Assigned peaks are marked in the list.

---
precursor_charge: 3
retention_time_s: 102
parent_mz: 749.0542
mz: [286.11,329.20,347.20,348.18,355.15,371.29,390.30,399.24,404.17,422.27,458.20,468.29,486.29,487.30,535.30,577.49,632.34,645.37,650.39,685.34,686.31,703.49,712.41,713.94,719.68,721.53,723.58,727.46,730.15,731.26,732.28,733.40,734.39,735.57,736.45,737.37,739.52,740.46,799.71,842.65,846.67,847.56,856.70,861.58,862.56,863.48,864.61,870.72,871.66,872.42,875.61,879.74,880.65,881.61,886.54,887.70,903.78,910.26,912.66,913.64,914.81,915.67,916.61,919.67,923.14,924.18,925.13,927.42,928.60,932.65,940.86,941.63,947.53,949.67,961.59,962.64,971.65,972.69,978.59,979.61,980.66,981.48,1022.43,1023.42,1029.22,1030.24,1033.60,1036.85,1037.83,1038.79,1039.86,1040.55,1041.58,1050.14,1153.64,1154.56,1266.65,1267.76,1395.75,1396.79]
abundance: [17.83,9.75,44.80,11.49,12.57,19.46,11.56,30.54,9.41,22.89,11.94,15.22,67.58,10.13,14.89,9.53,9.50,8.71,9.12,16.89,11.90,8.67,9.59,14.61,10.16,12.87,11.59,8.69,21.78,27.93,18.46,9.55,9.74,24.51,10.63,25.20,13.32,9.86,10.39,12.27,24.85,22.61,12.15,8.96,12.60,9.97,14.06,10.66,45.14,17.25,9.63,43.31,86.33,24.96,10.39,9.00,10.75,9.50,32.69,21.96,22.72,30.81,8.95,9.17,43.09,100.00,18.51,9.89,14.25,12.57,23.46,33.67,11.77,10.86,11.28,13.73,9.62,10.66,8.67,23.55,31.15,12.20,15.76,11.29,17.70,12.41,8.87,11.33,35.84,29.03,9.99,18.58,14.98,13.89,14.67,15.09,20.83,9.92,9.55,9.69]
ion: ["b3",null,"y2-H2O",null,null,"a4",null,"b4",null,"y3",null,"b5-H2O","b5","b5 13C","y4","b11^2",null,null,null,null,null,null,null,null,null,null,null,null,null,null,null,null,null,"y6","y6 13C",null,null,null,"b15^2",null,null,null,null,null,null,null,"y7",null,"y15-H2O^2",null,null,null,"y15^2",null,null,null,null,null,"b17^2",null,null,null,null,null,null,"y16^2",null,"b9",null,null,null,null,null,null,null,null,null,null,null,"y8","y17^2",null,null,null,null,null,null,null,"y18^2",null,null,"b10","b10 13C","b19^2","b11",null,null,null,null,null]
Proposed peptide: GLDLSPTNELLIDESLIGW[+31.9898]K [fairly high]
Mods: dioxidation on W19
Elemental formula: C100H161N23O35
Error: -5.2 ppm
Bond coverage: 14 of 19
Order not fixed by the main ion series: G1-L2, P6-E9, G18-W19

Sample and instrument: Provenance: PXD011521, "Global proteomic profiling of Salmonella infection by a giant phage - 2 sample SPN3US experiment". Cells pelleted and boiled in SDS buffer; SDS-PAGE with six gel slices per lane; TCEP reduction, iodoacetamide alkylation, trypsin digestion; label-free HPLC-ESI-MS/MS on an LTQ Orbitrap Velos Pro. Digestion enzyme: trypsin. The measurements were made on LTQ Orbitrap Velos. MS2 resolution: low (0.5 m/z tolerance).